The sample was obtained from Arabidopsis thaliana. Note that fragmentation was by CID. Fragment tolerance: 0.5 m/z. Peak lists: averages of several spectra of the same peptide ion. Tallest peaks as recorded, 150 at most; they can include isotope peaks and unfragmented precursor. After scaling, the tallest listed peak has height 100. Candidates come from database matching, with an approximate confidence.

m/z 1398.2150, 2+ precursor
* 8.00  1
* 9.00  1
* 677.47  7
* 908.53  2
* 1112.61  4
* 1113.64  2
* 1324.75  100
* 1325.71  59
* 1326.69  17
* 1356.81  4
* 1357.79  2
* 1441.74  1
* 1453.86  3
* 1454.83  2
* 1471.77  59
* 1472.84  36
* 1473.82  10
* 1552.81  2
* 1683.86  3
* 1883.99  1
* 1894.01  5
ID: (+304.21)-SGDLPQPIMLDPGQEFTFTIER (prob. 0.90)
Modifications: an iTRAQ 8-plex tag on the N-terminus
Theoretical neutral mass: 2794.4154 Da
Intensity explained: 90%
Bond coverage: 6 of 21
Order not fixed by the main ion series: S1-L4, P5-Q6, P7-I8, P12-R22
Ion assignments: y11+ (1324.75) | y13+ +LD (1552.81) | y14+ +M (1683.86) | y16+ +PI (1894.01) | b4+ (677.47) | b8+ (1112.61) | b10+ +ML (1356.81) | b11+ +D (1471.77) | b11-H2O+ (1453.86) | b8+ isotope (1113.64) | y11+ isotope (1325.71) | b10+ isotope (1357.79) | b11+ isotope (1472.84)